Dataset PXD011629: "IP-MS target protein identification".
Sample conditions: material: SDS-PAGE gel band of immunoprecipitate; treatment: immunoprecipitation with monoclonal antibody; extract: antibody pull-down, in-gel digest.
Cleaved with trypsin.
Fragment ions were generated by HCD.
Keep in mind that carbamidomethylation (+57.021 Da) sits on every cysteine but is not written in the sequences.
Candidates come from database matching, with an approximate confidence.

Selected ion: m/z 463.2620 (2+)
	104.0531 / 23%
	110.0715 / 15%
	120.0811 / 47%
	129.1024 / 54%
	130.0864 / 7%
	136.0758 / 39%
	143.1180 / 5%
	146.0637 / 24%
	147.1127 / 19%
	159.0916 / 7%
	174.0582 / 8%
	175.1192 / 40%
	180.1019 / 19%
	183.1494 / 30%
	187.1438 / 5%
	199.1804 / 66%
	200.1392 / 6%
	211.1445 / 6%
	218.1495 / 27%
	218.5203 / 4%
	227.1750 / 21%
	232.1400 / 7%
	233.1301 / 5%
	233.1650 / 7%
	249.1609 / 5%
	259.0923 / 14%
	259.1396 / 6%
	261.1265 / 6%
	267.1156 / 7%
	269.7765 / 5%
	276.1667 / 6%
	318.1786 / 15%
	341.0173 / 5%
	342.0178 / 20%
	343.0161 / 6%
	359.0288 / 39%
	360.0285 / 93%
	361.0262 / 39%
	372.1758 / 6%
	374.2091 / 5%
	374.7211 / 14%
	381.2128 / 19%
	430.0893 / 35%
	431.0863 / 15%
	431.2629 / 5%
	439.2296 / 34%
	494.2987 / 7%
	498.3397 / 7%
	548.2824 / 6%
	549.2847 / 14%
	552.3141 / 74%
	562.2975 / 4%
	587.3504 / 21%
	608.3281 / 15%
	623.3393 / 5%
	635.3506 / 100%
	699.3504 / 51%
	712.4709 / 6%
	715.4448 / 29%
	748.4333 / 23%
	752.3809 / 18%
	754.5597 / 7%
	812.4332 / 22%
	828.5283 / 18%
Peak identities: 104.0531 -> Imm-M, 136.0758 -> Imm-Y, 175.1192 -> y1+, 199.1804 -> a2+, 227.1750 -> b2+, 259.1396 -> y2-NH3+, 276.1667 -> y2+, 374.2091 -> b3+, 431.2629 -> p-CH4SO++, 439.2296 -> y3+, 552.3141 -> y4+, 635.3506 -> y5-CH4SO+, 699.3504 -> y5+, 748.4333 -> y6-CH4SO+, 812.4332 -> y6+
Peptide: LLM[Oxidation]LYTR, 99%
PTMs: oxidation on M3; Error: -0.9 ppm; Backbone bonds with an ion: 6 of 6; Neutral mass: 924.509 Da